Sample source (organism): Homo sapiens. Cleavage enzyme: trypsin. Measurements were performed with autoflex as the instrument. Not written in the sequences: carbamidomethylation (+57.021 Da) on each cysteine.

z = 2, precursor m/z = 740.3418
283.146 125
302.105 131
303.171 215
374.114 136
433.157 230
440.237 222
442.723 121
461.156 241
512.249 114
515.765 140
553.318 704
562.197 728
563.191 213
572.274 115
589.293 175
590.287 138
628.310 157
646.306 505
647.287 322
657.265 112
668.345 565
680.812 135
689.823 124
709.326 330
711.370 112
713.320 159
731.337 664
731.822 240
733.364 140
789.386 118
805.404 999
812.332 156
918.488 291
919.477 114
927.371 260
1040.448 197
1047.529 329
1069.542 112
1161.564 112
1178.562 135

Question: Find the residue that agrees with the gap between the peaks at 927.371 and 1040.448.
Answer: The interval measures 113.077 and matches leucine or isoleucine (L/I), residue mass 113.084.

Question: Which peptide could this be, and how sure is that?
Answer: TSDEEIHDLHQR 99%

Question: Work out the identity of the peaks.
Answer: y3 at 440.237, y4 at 553.318, y5 at 668.345, y6 at 805.404, y7 at 918.488, y8 at 1047.529, y10^2 at 646.306, y11^2 at 689.823, b4 at 433.157, b5 at 562.197, b7 at 812.332, b8 at 927.371, b9 at 1040.448, y11-18^2 at 680.812, b6-18 at 657.265, parent-18^2 at 731.337, parent-17^2 at 731.822

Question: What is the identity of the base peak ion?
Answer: m/z 805.404 = y6; the last 6 residues (HDLHQR), charge 1+.

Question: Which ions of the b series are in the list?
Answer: b4, b5, b7, b8 and b9.

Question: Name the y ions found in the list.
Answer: y3, y4, y5, y6, y7, y8, y10 and y11.